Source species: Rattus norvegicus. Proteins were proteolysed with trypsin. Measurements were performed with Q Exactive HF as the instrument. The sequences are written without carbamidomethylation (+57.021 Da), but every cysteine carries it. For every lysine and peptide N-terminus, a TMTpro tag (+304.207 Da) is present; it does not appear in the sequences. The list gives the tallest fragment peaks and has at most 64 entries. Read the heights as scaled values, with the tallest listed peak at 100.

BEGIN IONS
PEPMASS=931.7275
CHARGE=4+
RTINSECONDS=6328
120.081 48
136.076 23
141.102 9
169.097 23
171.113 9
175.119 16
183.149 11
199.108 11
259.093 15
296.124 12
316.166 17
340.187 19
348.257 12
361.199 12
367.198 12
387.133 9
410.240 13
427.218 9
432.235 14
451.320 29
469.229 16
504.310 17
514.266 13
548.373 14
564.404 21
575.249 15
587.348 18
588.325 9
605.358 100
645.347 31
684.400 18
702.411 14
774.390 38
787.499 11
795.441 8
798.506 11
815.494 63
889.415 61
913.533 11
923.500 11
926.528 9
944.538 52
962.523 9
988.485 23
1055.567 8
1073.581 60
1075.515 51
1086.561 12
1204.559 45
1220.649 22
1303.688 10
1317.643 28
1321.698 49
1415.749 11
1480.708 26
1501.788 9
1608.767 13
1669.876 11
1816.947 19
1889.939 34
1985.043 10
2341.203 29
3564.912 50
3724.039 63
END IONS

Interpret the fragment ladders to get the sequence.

The precursor at m/z 931.7275, charge 4+, has a neutral mass of 3722.881 Da.

The y ladder begins at 19.018 (water plus a proton) and is read from the C-terminus:
y1 175.119: +156.101 = R
y2 361.199: +186.080 = W
y3 432.235: +71.036 = A
y? 588.325: +156.090 = a gap that may be R, or G + V (this step gives no order)
y? 645.347: +57.022 = G
y? 774.390: +129.043 = E
y? 889.415: +115.025 = D
y? 988.485: +99.070 = V
y? 1075.515: +87.030 = S
y? 1204.559: +129.044 = E
y? 1317.643: +113.084 = L/I
y? 1480.708: +163.065 = Y
y? 1608.767: +128.059 = Q
y? 1889.939: +281.172 = a stretch of undetermined residues
Between the last y ion and the whole peptide (MH+): 1833.95 = a stretch of undetermined residues

b-ion series, N-terminus onward, starting at 1.007 (a proton):
b2 504.310: +503.303 = a gap that may be A + Q, after taking off the terminal +304.21 (this step gives no order)
b3 605.358: +101.048 = T
b4 702.411: +97.053 = P
b5 815.494: +113.083 = L/I
b6 944.538: +129.044 = E
b7 1073.581: +129.043 = E
b8 1220.649: +147.068 = F
b9 1321.698: +101.049 = T

Across the two ladders, b 1321.698 to the complement of y 1889.939: 513.26 = a stretch of undetermined residues

Result: {503.303}TPLEEFT{513.26}{281.172}QYLESVDEG{156.090}AWR, incomplete where a mass is shown. L = Leu or Ile.

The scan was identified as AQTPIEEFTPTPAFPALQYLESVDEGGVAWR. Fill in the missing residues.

Gap 503.303 -> [+304.2071]-AQ (503.303)
Gap 513.26 -> PTPAF (513.259)
Gap 281.172 -> PAL (281.174)
Gap 156.090 -> GV (156.090)
Peptide mass: 3722.879 Da (calculated).

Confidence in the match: 0.99
Peak labels:
mz,ion
120.081,F immonium
136.076,Y immonium
141.102,PA-CO internal
169.097,PA internal
171.113,VA internal
175.119,y1
199.108,TP internal
259.093,EE internal
316.166,PAF internal
340.187,PIE internal
348.257,a1
361.199,y2
367.198,PTPA internal
410.240,PALQ internal
432.235,y3
469.229,PIEE internal
504.310,b2
514.266,PTPAF internal
587.348,b3-H2O
588.325,y5
605.358,b3
645.347,y6
684.400,b4-H2O
702.411,b4
774.390,y7
787.499,a5
815.494,b5
889.415,y8
926.528,b6-H2O
944.538,b6
988.485,y9
1055.567,b7-H2O
1073.581,b7
1075.515,y10
1204.559,y11
1220.649,b8
1303.688,b9-H2O
1317.643,y12
1321.698,b9
1480.708,y13
1501.788,b11-H2O
1608.767,y14
1669.876,b13-H2O
1816.947,b14-H2O
1889.939,y17
1985.043,b16-H2O